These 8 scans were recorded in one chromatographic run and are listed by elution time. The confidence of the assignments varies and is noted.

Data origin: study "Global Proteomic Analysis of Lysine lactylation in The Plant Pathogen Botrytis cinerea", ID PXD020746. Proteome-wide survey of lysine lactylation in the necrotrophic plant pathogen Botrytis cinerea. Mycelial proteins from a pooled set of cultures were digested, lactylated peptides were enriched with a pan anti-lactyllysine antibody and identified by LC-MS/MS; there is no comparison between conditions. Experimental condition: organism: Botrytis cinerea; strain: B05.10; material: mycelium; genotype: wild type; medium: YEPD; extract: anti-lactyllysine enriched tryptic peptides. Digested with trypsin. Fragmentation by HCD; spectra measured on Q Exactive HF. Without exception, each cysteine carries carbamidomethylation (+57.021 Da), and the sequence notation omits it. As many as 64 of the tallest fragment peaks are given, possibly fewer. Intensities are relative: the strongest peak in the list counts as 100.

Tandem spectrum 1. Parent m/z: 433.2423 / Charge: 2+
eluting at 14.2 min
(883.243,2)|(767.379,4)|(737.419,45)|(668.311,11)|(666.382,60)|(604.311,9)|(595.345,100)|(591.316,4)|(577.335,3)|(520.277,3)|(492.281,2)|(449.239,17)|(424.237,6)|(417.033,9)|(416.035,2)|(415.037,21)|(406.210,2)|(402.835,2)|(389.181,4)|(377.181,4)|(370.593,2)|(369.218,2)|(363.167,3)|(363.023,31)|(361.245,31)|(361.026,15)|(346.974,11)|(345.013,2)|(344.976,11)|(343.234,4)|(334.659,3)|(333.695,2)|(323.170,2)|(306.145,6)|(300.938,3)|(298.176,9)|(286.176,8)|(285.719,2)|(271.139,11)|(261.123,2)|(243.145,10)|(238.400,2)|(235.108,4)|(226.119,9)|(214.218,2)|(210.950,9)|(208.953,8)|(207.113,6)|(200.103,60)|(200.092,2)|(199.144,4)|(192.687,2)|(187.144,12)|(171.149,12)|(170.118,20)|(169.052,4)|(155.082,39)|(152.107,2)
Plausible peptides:
  GAAAYAK[hydroxyisobutyryl]K: 50%
  GAAAYAKK[hydroxyisobutyryl]: 40%
The doubt is over which residue is modified.
Precursor neutral mass: 864.470 Da
Assigned peaks for the leading candidate:
ion	m/z
b3	200.103
int AY-CO	207.113
int AY	235.108
a4	243.145
b4	271.139
int AK[hydroxyisobutyryl]	286.176
y4++	298.176
int AAY	306.145
y5++	333.695
y2-H2O	343.234
y2	361.245
int AAAY	377.181
precursor-H2O++	424.237
int YAK[hydroxyisobutyryl]	449.239
int AYAK[hydroxyisobutyryl]	520.277
y4-H2O	577.335
y4	595.345
y5	666.382
y6	737.419

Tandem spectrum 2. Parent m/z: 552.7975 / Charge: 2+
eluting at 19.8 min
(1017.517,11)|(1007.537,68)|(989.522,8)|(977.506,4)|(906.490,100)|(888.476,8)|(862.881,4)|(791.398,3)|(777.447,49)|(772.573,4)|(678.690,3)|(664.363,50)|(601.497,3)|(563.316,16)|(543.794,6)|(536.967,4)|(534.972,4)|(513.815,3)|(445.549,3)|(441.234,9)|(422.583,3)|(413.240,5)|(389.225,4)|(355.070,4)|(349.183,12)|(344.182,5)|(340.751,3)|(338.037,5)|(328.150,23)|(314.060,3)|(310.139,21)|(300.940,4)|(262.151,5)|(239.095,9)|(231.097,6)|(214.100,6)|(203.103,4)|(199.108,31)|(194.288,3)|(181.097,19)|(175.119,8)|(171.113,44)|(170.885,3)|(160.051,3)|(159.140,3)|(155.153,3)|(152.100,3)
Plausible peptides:
  PTELTK[hydroxyisobutyryl]SSR: 90%
Modifications: hydroxyisobutyrylation on K6 | Error: -1.6 ppm | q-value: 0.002 | Precursor neutral mass: 1103.580 Da
Assigned peaks:
ion	m/z
a2	171.113
y1	175.119
b2-H2O	181.097
b2	199.108
int TE-CO	203.103
int TE	231.097
y2	262.151
b3-H2O	310.139
b3	328.150
int TEL	344.182
y3	349.183
y6++	389.225
a4	413.240
b4	441.234
precursor-H2O++	543.794
y4	563.316
y5	664.363
y6	777.447
y7-H2O	888.476
y7	906.490
y8-H2O	989.522
y8	1007.537

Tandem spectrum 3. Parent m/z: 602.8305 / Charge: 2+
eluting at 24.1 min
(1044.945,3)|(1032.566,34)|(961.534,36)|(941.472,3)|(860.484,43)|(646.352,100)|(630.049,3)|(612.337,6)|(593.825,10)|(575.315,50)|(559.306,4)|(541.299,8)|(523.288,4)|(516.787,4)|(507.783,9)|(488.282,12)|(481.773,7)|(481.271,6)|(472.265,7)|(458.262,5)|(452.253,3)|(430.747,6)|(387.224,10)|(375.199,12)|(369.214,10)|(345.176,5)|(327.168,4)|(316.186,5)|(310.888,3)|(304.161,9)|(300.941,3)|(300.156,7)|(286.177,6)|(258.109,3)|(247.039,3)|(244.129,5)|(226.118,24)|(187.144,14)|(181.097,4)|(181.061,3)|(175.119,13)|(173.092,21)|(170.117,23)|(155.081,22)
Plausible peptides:
  ATATK[hydroxyisobutyryl]ASLAER: 90%
Modifications: hydroxyisobutyrylation on K5 | Error: +0.4 ppm | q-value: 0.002 | Precursor neutral mass: 1203.646 Da
Assigned peaks:
ion	m/z
b2-H2O	155.081
b2	173.092
y1	175.119
b3-H2O	226.118
b3	244.129
int K[hydroxyisobutyryl]A	286.177
y2	304.161
int TK[hydroxyisobutyryl]	316.186
b4-H2O	327.168
b4	345.176
int ATK[hydroxyisobutyryl]-H2O	369.214
y3	375.199
int ATK[hydroxyisobutyryl]	387.224
y7++	430.747
int ATK[hydroxyisobutyryl]A	458.262
y8-H2O++	472.265
y8++	481.271
y8++ 13C	481.773
y4	488.282
y9-H2O++	507.783
y9++	516.787
b5-H2O	541.299
b5	559.306
y5	575.315
precursor-H2O++	593.825
b6-H2O	612.337
y6	646.352
y7	860.484
y8	961.534
y9	1032.566

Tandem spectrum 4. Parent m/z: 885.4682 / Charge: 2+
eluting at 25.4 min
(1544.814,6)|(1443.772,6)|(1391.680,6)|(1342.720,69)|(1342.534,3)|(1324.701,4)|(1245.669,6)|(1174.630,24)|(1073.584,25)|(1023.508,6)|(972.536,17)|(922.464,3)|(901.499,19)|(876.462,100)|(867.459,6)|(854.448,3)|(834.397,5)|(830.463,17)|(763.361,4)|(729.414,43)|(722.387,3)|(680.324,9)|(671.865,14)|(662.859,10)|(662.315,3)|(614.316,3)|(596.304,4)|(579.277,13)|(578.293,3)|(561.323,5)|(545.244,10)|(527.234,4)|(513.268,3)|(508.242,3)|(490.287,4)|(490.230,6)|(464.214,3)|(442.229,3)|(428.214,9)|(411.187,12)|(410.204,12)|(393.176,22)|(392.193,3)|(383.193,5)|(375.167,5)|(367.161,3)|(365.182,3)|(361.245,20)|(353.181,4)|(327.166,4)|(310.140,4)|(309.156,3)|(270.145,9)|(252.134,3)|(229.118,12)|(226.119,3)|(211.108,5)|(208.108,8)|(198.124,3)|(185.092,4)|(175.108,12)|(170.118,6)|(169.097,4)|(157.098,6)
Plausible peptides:
  QPTTPATTAATPAAEK[hydroxyisobutyryl]K: 90%
Modifications: hydroxyisobutyrylation on K16 | Error: +0.7 ppm | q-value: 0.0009 | Precursor neutral mass: 1768.922 Da
Assigned peaks:
ion	m/z
int PA	169.097
a2	198.124
b2-H2O	208.108
b2	226.119
int TPA-H2O	252.134
int TPA	270.145
b3-H2O	309.156
b3-NH3	310.140
b3	327.166
y2	361.245
b4-H2O	410.204
b4-NH3	411.187
b4	428.214
int PATTA	442.229
y3	490.287
b5-NH3	508.242
int PATTAA	513.268
y4	561.323
b6-H2O	578.293
b6-NH3	579.277
b6	596.304
y13-H2O++	662.859
y13++	671.865
b7-NH3	680.324
y14++	722.387
y6	729.414
y7	830.463
precursor-H2O++	876.462
y8	901.499
b10-H2O	922.464
y9	972.536
b11-H2O	1023.508
y10	1073.584
y11	1174.630
y12	1245.669
y13-H2O	1324.701
y13	1342.720
b15-H2O	1391.680
y14	1443.772
y15	1544.814

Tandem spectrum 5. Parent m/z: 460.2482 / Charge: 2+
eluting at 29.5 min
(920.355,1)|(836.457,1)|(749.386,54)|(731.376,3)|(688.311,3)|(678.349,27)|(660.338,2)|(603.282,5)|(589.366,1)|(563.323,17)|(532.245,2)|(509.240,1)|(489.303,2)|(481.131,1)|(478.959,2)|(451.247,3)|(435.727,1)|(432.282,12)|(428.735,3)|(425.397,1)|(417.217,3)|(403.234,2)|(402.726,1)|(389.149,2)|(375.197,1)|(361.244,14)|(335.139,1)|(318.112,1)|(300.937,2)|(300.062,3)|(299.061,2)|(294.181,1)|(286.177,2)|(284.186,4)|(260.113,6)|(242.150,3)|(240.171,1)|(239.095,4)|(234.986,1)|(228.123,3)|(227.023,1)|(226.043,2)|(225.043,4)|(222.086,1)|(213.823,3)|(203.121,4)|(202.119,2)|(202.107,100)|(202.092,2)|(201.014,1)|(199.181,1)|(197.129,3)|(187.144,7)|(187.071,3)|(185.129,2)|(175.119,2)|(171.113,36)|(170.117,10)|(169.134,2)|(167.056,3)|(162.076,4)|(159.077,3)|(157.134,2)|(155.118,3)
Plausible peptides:
  GLADMAK[hydroxyisobutyryl]K: 80%
  GLADMAKK[hydroxyisobutyryl]: 10%
The doubt is over which residue is modified.
Precursor neutral mass: 918.482 Da
Assigned peaks for the leading candidate:
ion	m/z
int LA-CO	157.134
int AD-CO	159.077
b2	171.113
int LA	185.129
int AD	187.071
b3	242.150
int AK[hydroxyisobutyryl]	286.177
int ADM	318.112
y2	361.244
y6++	375.197
int ADMA	389.149
int MAK[hydroxyisobutyryl]	417.217
y3	432.282
precursor-H2O++	451.247
int DMAK[hydroxyisobutyryl]	532.245
y4	563.323
y5-H2O	660.338
y5	678.349
y6-H2O	731.376
y6	749.386

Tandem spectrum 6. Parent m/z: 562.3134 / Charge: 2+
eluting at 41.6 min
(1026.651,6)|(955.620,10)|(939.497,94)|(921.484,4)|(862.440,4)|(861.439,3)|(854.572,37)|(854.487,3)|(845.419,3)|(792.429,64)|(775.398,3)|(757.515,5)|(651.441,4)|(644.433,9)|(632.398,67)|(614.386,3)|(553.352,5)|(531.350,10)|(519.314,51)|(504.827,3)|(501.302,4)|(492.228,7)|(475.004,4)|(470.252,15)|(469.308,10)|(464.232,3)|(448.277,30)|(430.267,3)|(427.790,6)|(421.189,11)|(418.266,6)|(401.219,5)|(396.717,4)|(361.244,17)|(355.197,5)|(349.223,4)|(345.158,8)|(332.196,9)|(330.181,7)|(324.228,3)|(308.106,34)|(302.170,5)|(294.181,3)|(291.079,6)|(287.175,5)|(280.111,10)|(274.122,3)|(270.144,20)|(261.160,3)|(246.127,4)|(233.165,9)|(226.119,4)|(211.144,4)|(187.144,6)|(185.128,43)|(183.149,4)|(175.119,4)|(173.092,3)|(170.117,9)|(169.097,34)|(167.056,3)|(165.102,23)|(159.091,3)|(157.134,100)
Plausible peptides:
  AIFCLASK[hydroxyisobutyryl]K: 85%
Modifications: hydroxyisobutyrylation on K8 | Error: +1.4 ppm | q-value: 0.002 | Precursor neutral mass: 1122.612 Da
Assigned peaks:
ion	m/z
a2	157.134
b2	185.128
int IF-CO	233.165
int CL-CO	246.127
int IF	261.160
int CL	274.122
int FC-CO	280.111
int SK[hydroxyisobutyryl]	302.170
int FC	308.106
b3	332.196
int CLA	345.158
y2	361.244
y6++	396.717
int IFC	421.189
y3-H2O	430.267
y3	448.277
a4	464.232
y7++	470.252
b4	492.228
y4-H2O	501.302
y4	519.314
y5-H2O	614.386
y5	632.398
y6-NH3	775.398
y6	792.429
y7-H2O	921.484
y7	939.497

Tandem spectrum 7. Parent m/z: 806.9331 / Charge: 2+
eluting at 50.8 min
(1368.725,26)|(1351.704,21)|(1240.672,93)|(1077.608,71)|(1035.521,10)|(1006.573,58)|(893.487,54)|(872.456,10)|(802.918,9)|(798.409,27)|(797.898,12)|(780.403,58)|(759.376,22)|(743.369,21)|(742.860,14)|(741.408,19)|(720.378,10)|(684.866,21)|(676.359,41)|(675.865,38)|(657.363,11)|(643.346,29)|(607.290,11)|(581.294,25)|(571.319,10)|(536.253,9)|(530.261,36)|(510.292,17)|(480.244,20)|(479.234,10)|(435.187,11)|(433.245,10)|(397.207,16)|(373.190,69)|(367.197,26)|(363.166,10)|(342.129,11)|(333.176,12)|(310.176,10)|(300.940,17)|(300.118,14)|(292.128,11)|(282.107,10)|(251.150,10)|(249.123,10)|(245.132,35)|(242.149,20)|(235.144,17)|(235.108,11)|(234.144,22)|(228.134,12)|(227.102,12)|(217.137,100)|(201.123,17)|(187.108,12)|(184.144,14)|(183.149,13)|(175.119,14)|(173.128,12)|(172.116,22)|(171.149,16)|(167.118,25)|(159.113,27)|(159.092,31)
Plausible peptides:
  MLQYALLHLYGYK: 99%
Modifications: none | Error: +2.1 ppm | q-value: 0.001 | Precursor neutral mass: 1611.852 Da
Assigned peaks:
ion	m/z
a2	217.137
int YA	235.108
int LQ	242.149
b2	245.132
int LH	251.150
int QY	292.128
y2	310.176
int QYA	363.166
y3	367.197
b3	373.190
y4	530.261
b4	536.253
b5	607.290
y5	643.346
y11-NH3++	676.359
y11++	684.866
b6	720.378
y12++	741.408
y6	780.403
y7	893.487
y8	1006.573
y9	1077.608
y10	1240.672
y11-NH3	1351.704
y11	1368.725

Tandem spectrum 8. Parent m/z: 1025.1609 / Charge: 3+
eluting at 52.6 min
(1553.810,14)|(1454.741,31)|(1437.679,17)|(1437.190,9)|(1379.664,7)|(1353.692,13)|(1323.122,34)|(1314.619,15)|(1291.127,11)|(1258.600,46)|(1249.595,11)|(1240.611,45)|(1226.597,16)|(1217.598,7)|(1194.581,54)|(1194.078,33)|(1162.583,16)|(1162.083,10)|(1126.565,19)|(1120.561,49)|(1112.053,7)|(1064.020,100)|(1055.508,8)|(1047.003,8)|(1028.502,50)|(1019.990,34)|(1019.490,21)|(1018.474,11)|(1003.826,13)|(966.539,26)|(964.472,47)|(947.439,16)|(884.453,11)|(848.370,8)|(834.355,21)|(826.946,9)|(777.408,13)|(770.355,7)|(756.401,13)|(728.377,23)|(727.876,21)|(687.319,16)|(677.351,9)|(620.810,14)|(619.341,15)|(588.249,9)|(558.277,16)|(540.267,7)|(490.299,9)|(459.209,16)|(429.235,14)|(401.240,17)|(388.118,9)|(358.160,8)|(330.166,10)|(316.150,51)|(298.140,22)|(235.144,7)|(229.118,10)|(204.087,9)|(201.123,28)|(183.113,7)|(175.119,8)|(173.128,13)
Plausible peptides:
  VTDLEEM[Oxidation]LAQCDVVTINCPLHEK[hydroxyisobutyryl]TR: 90%
Modifications: oxidation on M7 and hydroxyisobutyrylation on K23 | Error: +1.4 ppm | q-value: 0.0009 | Precursor neutral mass: 3072.461 Da
Assigned peaks:
ion	m/z
a2	173.128
y1	175.119
b2-H2O	183.113
b2	201.123
int DL	229.118
b3-H2O	298.140
b3	316.150
int TDL	330.166
int DLE	358.160
a4	401.240
b4	429.235
int TDLE	459.209
y3	490.299
b5-H2O	540.267
b5	558.277
y4	619.341
y9++	620.810
y10++	677.351
b6	687.319
y11++	727.876
y11++ 13C	728.377
y5	756.401
b7-CH4SO	770.355
y12++	777.408
y13++	826.946
b7	834.355
y14++	884.453
b8	947.439
y15++	964.472
y7	966.539
precursor-CH4SO+++	1003.826
b9	1018.474
precursor-NH3+++	1019.490
y16-NH3++	1019.990
y16++	1028.502
y17-NH3++	1055.508
y17++	1064.020
y18-NH3++	1112.053
y18++	1120.561
y8	1126.565
y19-CH4SO++	1162.083
y19-CH4SO++ 13C	1162.583
y19++	1194.078
y19++ 13C	1194.581
y20-CH4SO++	1226.597
y9	1240.611
y20-H2O++	1249.595
y20++	1258.600
y21-CH4SO++	1291.127
y21-NH3++	1314.619
y21++	1323.122
y10	1353.692
y22++	1379.664
y23++	1437.190
y23++ 13C	1437.679
y11	1454.741
y12	1553.810